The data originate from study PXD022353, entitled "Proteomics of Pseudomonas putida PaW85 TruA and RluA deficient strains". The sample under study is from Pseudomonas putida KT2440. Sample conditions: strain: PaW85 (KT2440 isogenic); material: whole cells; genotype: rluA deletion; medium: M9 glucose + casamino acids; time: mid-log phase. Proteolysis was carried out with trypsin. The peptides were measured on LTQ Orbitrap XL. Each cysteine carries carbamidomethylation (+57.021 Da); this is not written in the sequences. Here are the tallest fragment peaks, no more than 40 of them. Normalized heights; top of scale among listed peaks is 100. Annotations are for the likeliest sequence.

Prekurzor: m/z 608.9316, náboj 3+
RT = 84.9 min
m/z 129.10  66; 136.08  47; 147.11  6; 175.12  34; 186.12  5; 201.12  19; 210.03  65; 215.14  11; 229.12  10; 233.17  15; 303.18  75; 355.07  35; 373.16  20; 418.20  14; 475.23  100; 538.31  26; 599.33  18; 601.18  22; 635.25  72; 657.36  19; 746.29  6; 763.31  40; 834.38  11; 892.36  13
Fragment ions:
175.12	y1+
303.18	y3+
418.20	y4+
475.23	y5+
635.25	y6+
763.31	y7+
892.36	y8+
746.29	y7-NH3+
233.17	a2+
201.12	int. EV-CO
229.12	int. EV
Call: IFNADGSEVEQCGN[+0.9840]GAR
Certainty: high, 99%
Formula: C73H113N23O30S
Monoisotopic mass: 1823.7744 Da
Error: -0.8 ppm
Cleavages seen: 7 of 16
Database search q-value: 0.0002
Neutral mass: 1823.773 Da
Order not shown by the fragments: I1-V9, G15-A16